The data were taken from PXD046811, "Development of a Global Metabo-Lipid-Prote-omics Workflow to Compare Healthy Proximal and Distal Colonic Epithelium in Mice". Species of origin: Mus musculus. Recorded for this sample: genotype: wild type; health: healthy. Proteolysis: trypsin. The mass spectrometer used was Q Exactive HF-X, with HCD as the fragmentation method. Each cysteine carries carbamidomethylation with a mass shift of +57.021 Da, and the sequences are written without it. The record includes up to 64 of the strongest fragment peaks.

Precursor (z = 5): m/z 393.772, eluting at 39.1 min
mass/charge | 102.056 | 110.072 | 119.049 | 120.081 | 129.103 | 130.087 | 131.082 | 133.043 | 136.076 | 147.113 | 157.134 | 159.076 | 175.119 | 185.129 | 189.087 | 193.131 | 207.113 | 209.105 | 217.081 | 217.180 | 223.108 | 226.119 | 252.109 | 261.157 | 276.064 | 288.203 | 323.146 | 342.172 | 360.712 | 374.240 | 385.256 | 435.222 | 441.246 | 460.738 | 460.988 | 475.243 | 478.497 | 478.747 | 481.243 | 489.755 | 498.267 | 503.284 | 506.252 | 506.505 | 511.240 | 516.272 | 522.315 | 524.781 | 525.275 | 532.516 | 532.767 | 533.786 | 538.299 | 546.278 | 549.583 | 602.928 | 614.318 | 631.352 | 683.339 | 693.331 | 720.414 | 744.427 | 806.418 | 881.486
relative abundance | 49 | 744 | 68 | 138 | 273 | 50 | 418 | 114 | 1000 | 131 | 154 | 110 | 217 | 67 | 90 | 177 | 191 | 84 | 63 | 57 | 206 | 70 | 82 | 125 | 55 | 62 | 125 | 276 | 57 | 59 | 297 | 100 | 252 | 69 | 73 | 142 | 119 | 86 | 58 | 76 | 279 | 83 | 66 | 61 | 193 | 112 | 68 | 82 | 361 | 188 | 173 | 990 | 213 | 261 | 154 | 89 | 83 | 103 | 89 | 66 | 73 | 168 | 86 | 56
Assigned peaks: 102.06 imm E, 110.07 imm H, 120.08 imm F, 131.08 a2, 133.04 imm C(cam), 136.08 imm Y, 159.08 b2, 175.12 y1, 342.17 y5^2, 435.22 y7^2, 475.24 y3, 511.24 y12^3, 546.28 y4, 549.58 y13^3, 602.93 y14^3, 683.34 y5
Interpretation: SACDFREDDSVHAYHR
Confidence: 99%
Chemical formula: C81H117N27O29S; Explained intensity: 38%; Bonds covered: 8 of 15; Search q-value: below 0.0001; Source protein: Endonuclease G, mitochondrial (Endog, O08600); Position in protein: 108-123; Organism: Mus musculus; Precursor neutral mass: 1963.824 Da; Order taken from the database: S1-A2, F5-D9, S10-V11, Y14-H15